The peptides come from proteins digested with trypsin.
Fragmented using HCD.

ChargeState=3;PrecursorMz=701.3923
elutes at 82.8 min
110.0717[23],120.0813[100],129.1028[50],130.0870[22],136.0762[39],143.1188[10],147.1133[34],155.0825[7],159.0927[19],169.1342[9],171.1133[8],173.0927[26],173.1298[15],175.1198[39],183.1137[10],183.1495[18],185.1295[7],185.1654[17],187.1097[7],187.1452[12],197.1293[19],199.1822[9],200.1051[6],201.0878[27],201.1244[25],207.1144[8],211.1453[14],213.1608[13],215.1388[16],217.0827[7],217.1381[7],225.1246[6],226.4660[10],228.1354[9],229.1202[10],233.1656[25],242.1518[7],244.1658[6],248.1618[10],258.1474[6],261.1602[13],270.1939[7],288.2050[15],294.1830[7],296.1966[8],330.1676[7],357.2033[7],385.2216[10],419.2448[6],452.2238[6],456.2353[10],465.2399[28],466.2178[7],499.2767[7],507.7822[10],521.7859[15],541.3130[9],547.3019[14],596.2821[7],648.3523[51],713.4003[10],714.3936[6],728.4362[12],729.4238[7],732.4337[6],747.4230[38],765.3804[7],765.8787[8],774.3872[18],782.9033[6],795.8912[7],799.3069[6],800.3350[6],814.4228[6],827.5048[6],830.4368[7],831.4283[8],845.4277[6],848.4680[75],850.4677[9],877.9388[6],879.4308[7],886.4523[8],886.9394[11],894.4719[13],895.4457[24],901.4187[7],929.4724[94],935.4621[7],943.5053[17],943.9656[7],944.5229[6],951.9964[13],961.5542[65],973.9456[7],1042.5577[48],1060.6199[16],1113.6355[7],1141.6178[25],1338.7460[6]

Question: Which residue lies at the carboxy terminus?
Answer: That is arginine (R).

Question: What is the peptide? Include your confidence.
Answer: LRDGVTATDLVLTVTQMLR, very high

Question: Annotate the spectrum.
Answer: 175.1198 -> y(1) | 258.1474 -> internal-GVT | 270.1939 -> b(2) | 288.2050 -> y(2) | 330.1676 -> internal-TDL | 357.2033 -> b(7)²⁺ | 385.2216 -> b(3) | 419.2448 -> y(3) | 456.2353 -> b(9)-H2O²⁺ | 465.2399 -> b(9)²⁺ | 521.7859 -> b(10)²⁺ | 541.3130 -> b(5) | 547.3019 -> y(4) | 648.3523 -> y(5) | 713.4003 -> b(7) | 747.4230 -> y(6) | 848.4680 -> y(7) | 929.4724 -> b(9) | 944.5229 -> y(8)-NH3 | 961.5542 -> y(8) | 1042.5577 -> b(10) | 1060.6199 -> y(9) | 1113.6355 -> a(11) | 1141.6178 -> b(11) | 1338.7460 -> b(13)-NH3

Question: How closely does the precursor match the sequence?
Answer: A theoretical m/z of 701.3928 puts the error at -0.7 ppm.

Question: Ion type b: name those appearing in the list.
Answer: b2, b3, b5, b7, b9, b10 and b11.

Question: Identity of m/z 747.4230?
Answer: The ion y(6) gives the peak at m/z 747.4230; it corresponds to the last 6 residues (VTQMLR), charge 1+.

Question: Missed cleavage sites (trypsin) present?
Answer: 1, namely after R2.